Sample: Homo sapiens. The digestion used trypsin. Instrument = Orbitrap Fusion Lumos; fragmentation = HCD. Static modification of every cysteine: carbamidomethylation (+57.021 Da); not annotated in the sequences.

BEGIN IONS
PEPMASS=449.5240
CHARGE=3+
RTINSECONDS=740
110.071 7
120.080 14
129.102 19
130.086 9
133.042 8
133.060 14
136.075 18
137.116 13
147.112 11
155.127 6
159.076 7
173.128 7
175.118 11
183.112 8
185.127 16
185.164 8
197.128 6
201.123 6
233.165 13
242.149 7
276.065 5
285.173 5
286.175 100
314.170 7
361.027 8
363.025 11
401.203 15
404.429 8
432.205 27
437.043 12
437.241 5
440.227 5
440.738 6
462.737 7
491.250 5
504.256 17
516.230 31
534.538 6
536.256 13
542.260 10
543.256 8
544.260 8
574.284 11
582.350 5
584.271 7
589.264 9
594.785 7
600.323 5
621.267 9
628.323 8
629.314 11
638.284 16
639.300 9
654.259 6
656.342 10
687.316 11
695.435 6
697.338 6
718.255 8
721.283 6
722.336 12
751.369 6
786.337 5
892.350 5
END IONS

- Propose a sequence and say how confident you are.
  DCM[+15.9949]R[+10.0083]ELDDTR[+10.0083]
Confidence: almost certain

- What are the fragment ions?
  185.127 y1, 286.175 y2, 401.203 y3, 516.230 y4, 629.314 y5, 462.737 y7(2+), 536.256 y8(2+), 276.065 b2, 718.255 b5, 504.256 y8-CH4SO(2+), 654.259 b5-CH4SO, 133.042 imm. C(cam)

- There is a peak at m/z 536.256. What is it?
  m/z 536.256 is due to y8(2+), that is, the last 8 residues (MRELDDTR), charge 2+.

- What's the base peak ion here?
  At m/z 286.175: y2, corresponding to the last 2 residues (TR), charge 1+.

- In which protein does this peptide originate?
  Myosin-9 (MYH9, P35579), residues 1649 to 1658.